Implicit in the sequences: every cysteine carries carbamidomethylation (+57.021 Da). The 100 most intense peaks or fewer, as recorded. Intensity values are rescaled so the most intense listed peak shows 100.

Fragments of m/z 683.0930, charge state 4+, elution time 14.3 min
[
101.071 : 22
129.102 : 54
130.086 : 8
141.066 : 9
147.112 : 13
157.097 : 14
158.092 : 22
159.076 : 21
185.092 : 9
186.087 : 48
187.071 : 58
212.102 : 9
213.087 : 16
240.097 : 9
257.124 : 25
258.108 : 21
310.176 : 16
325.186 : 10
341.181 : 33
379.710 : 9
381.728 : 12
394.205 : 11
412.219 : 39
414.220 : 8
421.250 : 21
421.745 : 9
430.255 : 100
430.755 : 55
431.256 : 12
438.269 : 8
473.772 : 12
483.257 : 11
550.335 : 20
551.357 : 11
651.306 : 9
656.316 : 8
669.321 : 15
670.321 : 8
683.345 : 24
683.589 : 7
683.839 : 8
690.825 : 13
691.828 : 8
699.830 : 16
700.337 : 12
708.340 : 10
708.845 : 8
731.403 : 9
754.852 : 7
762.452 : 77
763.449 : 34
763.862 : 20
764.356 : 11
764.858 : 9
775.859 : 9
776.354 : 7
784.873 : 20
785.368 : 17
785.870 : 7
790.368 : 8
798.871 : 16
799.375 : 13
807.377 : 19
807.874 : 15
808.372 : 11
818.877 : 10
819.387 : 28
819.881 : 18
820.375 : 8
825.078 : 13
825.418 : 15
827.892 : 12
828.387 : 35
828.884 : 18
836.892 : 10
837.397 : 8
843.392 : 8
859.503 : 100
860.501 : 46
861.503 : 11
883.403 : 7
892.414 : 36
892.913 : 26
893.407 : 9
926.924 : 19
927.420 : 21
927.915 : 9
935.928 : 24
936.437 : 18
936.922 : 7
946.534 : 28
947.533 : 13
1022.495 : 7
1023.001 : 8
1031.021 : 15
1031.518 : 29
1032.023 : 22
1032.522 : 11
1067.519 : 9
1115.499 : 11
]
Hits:
1. NAAPDKAPGSGDRVSGSSQ(deam)SPPNLKYK: 55%
2. N(deam)AAPDKAPGSGDRVSGSSQSPPNLKYK: 40%
Positional isomers that this scan does not fully resolve.
Source protein: A-kinase anchor protein 3 (AKAP3, O75969)
Protein positions: 189-215
Annotation (top candidate):
* 147.112 = y1
* 310.176 = y2
* 438.269 = y3
* 551.357 = y4
* 762.452 = y6
* 381.728 = y6++
* 859.503 = y7
* 430.255 = y7++
* 946.534 = y8
* 473.772 = y8++
* 1031.518 = y20++
* 825.078 = y24+++
* 186.087 = b2
* 257.124 = b3
* 827.892 = b18++
* 892.414 = b19++
* 935.928 = b20++
* 129.102 = y1-H2O
* 130.086 = y1-NH3
* 421.745 = y7-NH3++
* 240.097 = b3-NH3
* 651.306 = b7-NH3
* 775.859 = b17-NH3++
* 819.387 = b18-NH3++
* 883.403 = b19-H2O++
* 926.924 = b20-H2O++
* 158.092 = a2
* 157.097 = int. SP-CO
* 185.092 = int. SP
* 212.102 = int. PN
* 213.087 = int. PD
* 325.186 = int. PNL
* 341.181 = int. PDK
* 412.219 = int. APDK
* 550.335 = int. PPNLK
* 430.755 = y7++ 13C
* 431.256 = y7++ 13C2
* 763.449 = y6 13C
* 776.354 = b17-NH3++ 13C
* 819.881 = b18-NH3++ 13C
* 825.418 = y24+++ 13C
* 860.501 = y7 13C
* 861.503 = y7 13C2
* 892.913 = b19++ 13C
* 893.407 = b19++ 13C2
* 927.420 = b20-H2O++ 13C
* 927.915 = b20-H2O++ 13C2
* 936.437 = b20++ 13C
* 947.533 = y8 13C
* 1032.023 = y20++ 13C
* 1032.522 = y20++ 13C2

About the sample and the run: Organism(s): Homo sapiens. Sample details: material: ejaculated spermatozoa. The proteins underwent trypsin digestion. Ions fragmented via HCD.